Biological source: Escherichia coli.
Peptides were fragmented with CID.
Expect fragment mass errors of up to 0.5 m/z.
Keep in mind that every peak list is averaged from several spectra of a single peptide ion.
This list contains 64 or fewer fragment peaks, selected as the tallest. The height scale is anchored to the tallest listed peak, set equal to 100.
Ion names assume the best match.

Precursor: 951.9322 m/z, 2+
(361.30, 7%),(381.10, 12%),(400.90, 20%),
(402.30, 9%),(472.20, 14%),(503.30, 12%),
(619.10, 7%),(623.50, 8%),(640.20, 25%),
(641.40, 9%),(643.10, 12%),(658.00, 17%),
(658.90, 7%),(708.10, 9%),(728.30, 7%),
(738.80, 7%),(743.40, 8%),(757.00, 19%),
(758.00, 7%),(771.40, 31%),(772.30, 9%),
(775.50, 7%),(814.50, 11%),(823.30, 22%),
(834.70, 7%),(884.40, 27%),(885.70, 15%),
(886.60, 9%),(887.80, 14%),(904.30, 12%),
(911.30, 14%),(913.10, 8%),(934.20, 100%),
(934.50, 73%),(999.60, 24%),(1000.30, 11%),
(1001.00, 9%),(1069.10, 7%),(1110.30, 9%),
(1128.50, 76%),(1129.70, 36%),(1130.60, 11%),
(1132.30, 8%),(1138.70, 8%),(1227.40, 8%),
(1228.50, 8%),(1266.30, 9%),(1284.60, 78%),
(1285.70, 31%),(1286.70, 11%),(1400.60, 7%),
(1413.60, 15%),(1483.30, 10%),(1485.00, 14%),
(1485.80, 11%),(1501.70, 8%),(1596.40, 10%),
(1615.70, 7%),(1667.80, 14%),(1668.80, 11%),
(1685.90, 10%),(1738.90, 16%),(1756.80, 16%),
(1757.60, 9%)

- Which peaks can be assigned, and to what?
  - 402.30: y(4)
- 503.30: y(5)
- 640.20: y(6)
- 771.40: y(7)
- 884.40: y(8)
- 999.60: y(9)
- 1128.50: y(10)
- 1227.40: y(11)
- 1284.60: y(12)
- 643.10: y(12)++
- 1413.60: y(13)
- 619.10: b(5)
- 775.50: b(7)
- 904.30: b(8)
- 1132.30: b(10)
- 1400.60: b(12)
- 1501.70: b(13)
- 1685.90: b(15)
- 1756.80: b(16)
- 623.50: y(6)-NH3
- 400.90: b(3)-H2O
- 472.20: b(4)-H2O
- 658.00: b(6)-H2O
- 1667.80: b(15)-H2O
- 658.90: b(6)-H2O M+1
- 772.30: y(7) M+1
- 1129.70: y(10) M+1
- 1285.70: y(12) M+1
- 1668.80: b(15)-H2O M+1

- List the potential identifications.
  EEC[Carbamidomethyl]AEGVEDIMHTLAAK - 99%

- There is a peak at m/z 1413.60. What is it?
  m/z 1413.60 is assigned as y(13), that is, the last 13 residues (EGVEDIMHTLAAK), charge 1+.